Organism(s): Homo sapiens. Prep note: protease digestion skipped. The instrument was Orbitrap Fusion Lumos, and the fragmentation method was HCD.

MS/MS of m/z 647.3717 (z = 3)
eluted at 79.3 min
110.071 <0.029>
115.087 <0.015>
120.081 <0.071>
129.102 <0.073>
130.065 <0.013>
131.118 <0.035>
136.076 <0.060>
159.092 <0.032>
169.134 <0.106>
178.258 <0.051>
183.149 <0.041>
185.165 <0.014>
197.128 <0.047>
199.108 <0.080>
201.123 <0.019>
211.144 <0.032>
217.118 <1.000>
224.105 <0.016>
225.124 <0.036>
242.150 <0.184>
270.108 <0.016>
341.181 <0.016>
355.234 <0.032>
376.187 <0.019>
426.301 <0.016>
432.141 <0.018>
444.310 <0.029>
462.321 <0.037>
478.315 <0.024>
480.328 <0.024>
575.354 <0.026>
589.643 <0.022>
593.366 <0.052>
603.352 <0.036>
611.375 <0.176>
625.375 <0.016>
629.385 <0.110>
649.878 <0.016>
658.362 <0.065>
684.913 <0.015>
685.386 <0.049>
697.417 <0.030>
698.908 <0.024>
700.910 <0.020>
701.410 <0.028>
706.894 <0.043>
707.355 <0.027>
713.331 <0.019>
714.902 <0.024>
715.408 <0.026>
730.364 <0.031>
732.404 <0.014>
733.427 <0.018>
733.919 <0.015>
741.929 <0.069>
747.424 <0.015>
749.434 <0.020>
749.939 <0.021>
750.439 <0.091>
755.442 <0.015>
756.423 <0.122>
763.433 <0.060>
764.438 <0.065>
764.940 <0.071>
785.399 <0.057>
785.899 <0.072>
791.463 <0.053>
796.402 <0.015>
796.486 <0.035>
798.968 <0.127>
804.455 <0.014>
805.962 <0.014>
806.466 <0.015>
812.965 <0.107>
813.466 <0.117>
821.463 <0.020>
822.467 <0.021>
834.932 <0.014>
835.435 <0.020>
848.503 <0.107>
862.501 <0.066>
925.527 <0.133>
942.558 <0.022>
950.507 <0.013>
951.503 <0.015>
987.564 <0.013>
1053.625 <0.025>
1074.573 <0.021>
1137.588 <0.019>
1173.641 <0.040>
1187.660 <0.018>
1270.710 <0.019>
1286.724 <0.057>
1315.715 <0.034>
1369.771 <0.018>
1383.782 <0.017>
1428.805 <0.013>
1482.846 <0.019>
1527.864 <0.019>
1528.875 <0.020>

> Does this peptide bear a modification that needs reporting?
The answer is no.

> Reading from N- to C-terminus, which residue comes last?
Threonine, T.

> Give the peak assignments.
y2 +PT (217.118), b2 +LQ (242.150), b3 +I (355.234), b5 +WR (697.417), b6 +V (796.486), b7 +E (925.527), b8 +K (1053.625), b10 +FD (1315.715), b10^2+ (658.362), b11 +L (1428.805), b11^2+ (714.902), b12 +V (1527.864), b12^2+ (764.438), b13^2+ +P (812.965), b14^2+ +V (862.501), y2-H2O (199.108), b2-NH3 (225.124), b13-NH3^2+ (804.455), int VP-CO (169.134), int VP (197.128), int FDL (376.187), imm. F (120.081), imm. W (159.092), b11^2+ M+1 (715.408), b12^2+ M+1 (764.940), b13^2+ M+1 (813.466), b12 M+1 (1528.875)

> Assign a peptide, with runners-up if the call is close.
LQIWRVEKFDLVPVPT - near certain, 99%

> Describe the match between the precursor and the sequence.
The computed m/z is 647.3716; the error is therefore +0.1 ppm.

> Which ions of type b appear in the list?
b2, b3, b5, b6, b7, b8, b10, b11, b12, b13 and b14.

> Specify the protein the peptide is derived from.
Gelsolin (GSN, P06396), residues 68 to 83.